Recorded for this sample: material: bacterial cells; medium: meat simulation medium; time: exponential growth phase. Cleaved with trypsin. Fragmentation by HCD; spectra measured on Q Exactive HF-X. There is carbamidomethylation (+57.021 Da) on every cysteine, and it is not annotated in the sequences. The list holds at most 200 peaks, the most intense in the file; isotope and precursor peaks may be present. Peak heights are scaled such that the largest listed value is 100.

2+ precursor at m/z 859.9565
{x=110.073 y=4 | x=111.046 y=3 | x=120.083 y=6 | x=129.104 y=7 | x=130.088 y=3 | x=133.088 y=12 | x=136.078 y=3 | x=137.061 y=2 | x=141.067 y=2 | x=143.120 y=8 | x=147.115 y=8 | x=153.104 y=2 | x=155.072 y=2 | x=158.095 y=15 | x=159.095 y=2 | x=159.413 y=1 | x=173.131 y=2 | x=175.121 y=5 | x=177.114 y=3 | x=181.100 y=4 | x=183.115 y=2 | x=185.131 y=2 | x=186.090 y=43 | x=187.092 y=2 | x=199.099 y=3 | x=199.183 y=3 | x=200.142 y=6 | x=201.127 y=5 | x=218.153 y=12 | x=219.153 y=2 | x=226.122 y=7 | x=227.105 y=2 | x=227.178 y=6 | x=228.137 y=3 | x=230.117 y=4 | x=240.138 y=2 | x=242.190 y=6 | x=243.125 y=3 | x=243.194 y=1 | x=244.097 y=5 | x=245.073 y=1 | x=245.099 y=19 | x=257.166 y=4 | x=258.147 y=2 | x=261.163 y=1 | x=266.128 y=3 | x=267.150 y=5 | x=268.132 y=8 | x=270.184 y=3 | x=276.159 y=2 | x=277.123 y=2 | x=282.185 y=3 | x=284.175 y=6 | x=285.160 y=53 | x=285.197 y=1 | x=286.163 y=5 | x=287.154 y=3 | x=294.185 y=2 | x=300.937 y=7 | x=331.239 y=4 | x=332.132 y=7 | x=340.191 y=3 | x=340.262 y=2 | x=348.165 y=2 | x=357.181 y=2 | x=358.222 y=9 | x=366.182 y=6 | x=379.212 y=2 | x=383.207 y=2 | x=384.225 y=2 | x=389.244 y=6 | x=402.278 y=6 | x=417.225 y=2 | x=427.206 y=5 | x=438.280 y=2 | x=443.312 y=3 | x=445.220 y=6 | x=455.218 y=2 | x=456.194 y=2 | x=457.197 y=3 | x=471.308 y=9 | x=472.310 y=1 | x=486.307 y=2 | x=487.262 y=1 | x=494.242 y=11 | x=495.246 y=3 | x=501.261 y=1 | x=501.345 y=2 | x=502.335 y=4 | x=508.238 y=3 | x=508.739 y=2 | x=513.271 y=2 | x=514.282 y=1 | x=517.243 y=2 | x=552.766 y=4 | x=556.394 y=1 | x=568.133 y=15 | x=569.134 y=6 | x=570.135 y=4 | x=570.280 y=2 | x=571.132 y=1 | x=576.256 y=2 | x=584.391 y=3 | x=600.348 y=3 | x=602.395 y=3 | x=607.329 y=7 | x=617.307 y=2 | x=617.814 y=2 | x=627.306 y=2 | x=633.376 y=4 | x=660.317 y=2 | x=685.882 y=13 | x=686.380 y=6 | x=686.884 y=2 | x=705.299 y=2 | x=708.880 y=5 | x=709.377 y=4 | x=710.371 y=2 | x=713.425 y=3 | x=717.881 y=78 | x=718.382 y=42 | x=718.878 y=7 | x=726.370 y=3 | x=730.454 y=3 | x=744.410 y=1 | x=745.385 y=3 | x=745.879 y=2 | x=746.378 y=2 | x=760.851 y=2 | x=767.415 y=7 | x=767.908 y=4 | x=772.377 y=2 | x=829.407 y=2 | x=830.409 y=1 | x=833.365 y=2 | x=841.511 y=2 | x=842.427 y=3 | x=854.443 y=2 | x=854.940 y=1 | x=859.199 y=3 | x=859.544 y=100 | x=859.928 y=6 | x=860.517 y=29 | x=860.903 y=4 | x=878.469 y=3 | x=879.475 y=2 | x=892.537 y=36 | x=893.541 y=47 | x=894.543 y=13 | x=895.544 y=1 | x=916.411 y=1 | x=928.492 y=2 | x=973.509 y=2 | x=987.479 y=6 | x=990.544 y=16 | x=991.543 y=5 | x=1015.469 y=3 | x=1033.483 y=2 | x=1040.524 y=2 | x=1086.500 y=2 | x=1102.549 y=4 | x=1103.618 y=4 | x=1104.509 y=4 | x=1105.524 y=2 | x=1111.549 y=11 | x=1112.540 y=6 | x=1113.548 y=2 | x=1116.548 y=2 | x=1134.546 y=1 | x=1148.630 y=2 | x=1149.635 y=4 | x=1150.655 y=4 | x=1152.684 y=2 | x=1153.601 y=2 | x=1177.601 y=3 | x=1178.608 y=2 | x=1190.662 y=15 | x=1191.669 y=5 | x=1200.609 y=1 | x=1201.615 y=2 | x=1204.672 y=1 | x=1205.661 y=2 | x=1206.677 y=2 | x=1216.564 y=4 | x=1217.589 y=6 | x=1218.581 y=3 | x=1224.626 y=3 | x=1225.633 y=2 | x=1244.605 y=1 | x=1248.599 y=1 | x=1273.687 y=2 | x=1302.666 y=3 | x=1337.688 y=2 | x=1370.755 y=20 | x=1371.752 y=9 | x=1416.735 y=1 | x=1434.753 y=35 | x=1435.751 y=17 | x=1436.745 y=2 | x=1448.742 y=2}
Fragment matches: 147.115 is y1 +K, 218.153 is y2 +A, 331.239 is y3 +I, 402.278 is y4 +A, 501.345 is y5 +V, 602.395 is y6 +T, 730.454 is y7 +Q, 990.544 is y9 +ME, 1190.662 is y11 +SI, 1337.688 is y12 +M[+15.9949], 1434.753 is y13 +P, 717.881 is y13^2, 767.415 is y14^2 +V, 186.090 is b2 +NA, 285.160 is b3 +V, 129.104 is y1-18, 130.088 is y1-17, 200.142 is y2-18, 201.127 is y2-17, 713.425 is y7-17, 973.509 is y9-17, 487.262 is y9-17^2, 1370.755 is y13-64, 1416.735 is y13-18, 685.882 is y13-64^2, 708.880 is y13-18^2, 267.150 is b3-18, 268.132 is b3-17, 158.095 is a2, 257.166 is a3, 185.131 is internal AI, 230.117 is internal QT, 245.099 is internal PM[+15.9949], 332.132 is internal PM[+15.9949]S, 348.165 is internal M[+15.9949]SI, 445.220 is internal PM[+15.9949]SI, 576.256 is internal PM[+15.9949]SIM, 705.299 is internal PM[+15.9949]SIME, 187.092 is b2+i, 286.163 is b3+i, 686.380 is y13-64^2+i, 686.884 is y13-64^2+2i, 709.377 is y13-18^2+i, 718.382 is y13^2+i, 718.878 is y13^2+2i, 991.543 is y9+i, 1191.669 is y11+i, 1371.752 is y13-64+i, 1435.751 is y13+i, 1436.745 is y13+2i
Call: NAVPM[+15.9949]SIMEQTVAIAK - 0.99
Formula: C73H127N19O24S2
Calculated monoisotopic mass: 1717.8743 Da
Error: +14.1 ppm
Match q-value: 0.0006
Organism: Brochothrix thermosphacta
Observed mass: 1717.898 Da
Residues the ladder does not order: N1-A2, S6-I7, M8-E9
Probable second peptide in the scan: DLHQIPELGYEEFK/2 at m/z 859.44, with 294.185 is y2, 366.182 is b3, 494.242 is b4, 607.329 is b5, 1111.549 is y9, 1224.626 is y10